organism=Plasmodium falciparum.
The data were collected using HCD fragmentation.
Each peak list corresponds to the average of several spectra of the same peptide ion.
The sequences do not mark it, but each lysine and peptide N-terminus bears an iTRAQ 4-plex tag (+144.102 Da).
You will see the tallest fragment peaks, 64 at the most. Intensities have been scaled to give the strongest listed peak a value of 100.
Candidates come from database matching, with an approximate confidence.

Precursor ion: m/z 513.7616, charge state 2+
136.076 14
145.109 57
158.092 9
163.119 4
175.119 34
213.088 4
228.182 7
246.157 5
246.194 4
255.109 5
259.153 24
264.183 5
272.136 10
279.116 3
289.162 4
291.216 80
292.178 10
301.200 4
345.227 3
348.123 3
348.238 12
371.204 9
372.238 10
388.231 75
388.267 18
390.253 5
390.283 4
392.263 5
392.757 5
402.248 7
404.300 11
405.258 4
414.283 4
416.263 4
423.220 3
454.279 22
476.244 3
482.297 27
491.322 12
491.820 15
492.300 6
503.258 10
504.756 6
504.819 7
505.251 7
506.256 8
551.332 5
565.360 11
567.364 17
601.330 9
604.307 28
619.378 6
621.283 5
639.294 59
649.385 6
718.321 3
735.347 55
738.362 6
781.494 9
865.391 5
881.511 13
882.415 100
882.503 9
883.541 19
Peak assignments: 145.109 [tag ion] | 158.092 [y(1)-NH3] | 175.119 [y(1)] | 264.183 [a(1)] | 272.136 [y(2)-NH3] | 289.162 [y(2)] | 292.178 [b(1)] | 348.123 [internal-MTD] | 371.204 [y(3)-NH3] | 388.231 [y(3)] | 423.220 [b(2)] | 503.258 [y(4)] | 504.756 [precursor-H2O(2+)] | 505.251 [precursor-NH3(2+)] | 506.256 [b(3)-H2O] | 604.307 [y(5)] | 621.283 [b(4)-H2O] | 639.294 [b(4)] | 718.321 [y(6)-NH3] | 735.347 [y(6)] | 738.362 [b(5)]
Call: FMTDVNR, probability 99%
Mods: only the fixed ones
Molecular formula: C41[13C]3H71N12[15N]O13S
Calculated monoisotopic mass: 1025.5086 Da
Explained intensity: 43%